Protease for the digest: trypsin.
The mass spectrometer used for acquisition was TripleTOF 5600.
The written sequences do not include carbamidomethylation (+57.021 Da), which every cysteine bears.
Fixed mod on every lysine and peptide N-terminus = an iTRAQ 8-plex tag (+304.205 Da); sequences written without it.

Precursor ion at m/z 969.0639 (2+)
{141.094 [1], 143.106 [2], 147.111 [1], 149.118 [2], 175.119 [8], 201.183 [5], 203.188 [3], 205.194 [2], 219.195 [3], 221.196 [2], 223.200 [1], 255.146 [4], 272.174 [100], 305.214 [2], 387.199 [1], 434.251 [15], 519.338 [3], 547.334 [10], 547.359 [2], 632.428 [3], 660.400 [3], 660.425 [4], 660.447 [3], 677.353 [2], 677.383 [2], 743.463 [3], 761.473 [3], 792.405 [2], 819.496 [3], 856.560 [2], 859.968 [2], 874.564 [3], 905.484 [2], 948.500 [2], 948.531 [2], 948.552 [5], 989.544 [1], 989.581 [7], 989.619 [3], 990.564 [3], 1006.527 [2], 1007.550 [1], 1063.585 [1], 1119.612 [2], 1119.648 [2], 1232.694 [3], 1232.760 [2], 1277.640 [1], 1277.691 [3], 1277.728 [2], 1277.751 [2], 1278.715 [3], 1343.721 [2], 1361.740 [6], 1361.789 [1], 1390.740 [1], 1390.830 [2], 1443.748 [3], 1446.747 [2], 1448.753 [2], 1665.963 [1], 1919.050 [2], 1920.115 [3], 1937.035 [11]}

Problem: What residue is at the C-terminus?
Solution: R, that is, arginine.

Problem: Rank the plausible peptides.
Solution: ELLTLDEKDPR, secure

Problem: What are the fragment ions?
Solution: y(1) 175.119 | y(2)-17 255.146 | y(2) 272.174 | intact tag 305.214 | y(3) 387.199 | b(1) 434.251 | a(2) 519.338 | b(2) 547.334 | a(3) 632.428 | b(3) 660.425 | int. DEK 677.383 | b(4)-18 743.463 | b(4) 761.473 | int. DEKD 792.405 | y(4) 819.496 | b(5)-18 856.560 | b(5) 874.564 | y(5) 948.552 | b(6) 989.581 | y(6) 1063.585 | y(8) 1277.691 | b(9) 1665.963

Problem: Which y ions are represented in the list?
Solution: y1, y2, y3, y4, y5, y6 and y8.